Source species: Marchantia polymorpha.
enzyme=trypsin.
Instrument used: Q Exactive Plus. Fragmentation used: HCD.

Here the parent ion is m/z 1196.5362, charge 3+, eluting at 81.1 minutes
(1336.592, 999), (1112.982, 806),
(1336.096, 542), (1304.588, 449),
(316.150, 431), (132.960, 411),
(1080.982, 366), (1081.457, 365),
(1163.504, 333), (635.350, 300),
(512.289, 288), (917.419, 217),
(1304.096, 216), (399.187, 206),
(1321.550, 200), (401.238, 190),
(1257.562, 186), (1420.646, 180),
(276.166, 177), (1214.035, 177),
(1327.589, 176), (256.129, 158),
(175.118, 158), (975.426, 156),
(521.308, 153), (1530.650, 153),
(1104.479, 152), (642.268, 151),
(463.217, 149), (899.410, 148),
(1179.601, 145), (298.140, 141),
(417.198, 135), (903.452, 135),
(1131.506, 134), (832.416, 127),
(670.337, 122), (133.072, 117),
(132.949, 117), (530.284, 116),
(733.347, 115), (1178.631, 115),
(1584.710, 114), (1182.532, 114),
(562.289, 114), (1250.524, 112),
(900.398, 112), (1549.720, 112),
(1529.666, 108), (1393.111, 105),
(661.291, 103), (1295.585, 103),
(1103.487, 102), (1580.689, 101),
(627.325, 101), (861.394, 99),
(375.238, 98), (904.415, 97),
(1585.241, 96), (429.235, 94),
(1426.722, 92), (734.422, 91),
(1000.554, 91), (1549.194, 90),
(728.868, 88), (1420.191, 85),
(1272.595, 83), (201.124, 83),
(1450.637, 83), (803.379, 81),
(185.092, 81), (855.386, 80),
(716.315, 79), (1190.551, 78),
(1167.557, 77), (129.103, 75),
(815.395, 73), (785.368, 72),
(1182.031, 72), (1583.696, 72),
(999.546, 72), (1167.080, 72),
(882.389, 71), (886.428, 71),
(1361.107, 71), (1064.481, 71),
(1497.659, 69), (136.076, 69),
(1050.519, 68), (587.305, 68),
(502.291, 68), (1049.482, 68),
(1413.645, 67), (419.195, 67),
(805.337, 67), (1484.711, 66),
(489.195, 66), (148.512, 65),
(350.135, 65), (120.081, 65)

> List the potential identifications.
LSDLTGTDNPFTTPGSAEAEYVAM(+15.99)QNSM(+15.99)DHVTR
Confidence in the match: confident

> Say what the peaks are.
immonium F (120.08); immonium Y (136.08); y1 (175.12); b2 (201.12); int. TPG (256.13); y2 (276.17); b3-H2O (298.14); b3 (316.15); y3 (375.24); a4 (401.24); int. SDLT (417.20); b4 (429.24); int. AEYV (463.22); a5 (502.29); y4 (512.29); b5 (530.28); b6 (587.31); y5 (627.33); y11^2+ (661.29); b7-H2O (670.34); b8-H2O (785.37); b8 (803.38); y7 (861.39); b9-H2O (899.41); b9-NH3 (900.40); b9 (917.42); y8 (975.43); y20-CH4SO^2+ (1080.98); y9 (1103.49); y20-NH3^2+ (1104.48); y20^2+ (1112.98); y21-CH4SO^2+ (1131.51); y21^2+ (1163.50); y22-CH4SO^2+ (1182.03); y22-CH4SO^2+ isotope (1182.53); prec-H2O^3+ (1190.55); y22^2+ (1214.04); y10 (1250.52); y11-CH4SO (1257.56); y24-CH4SO^2+ (1304.10); y24-CH4SO^2+ isotope (1304.59); y11 (1321.55); y24-NH3^2+ (1327.59); y24^2+ (1336.10); y24^2+ isotope (1336.59); y25-CH4SO^2+ (1361.11); y25^2+ (1393.11); y12 (1420.65); y26^2+ (1450.64); y28-CH4SO^2+ (1497.66); y28^2+ (1529.67); y13 (1583.70); y13 isotope (1584.71)

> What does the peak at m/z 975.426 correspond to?
The peak at m/z 975.426 is assigned to y8, which represents the last 8 residues (NSMDHVTR), charge 1+.

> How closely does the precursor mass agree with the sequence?
The calculated m/z comes out at 1196.5349, for an error of +1.1 ppm.

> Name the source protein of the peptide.
Uncharacterized protein (AXG93_2587s1150, A0A176WQK5), residues 221 to 253.

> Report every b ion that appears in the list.
b2, b3, b4, b5, b6, b8 and b9.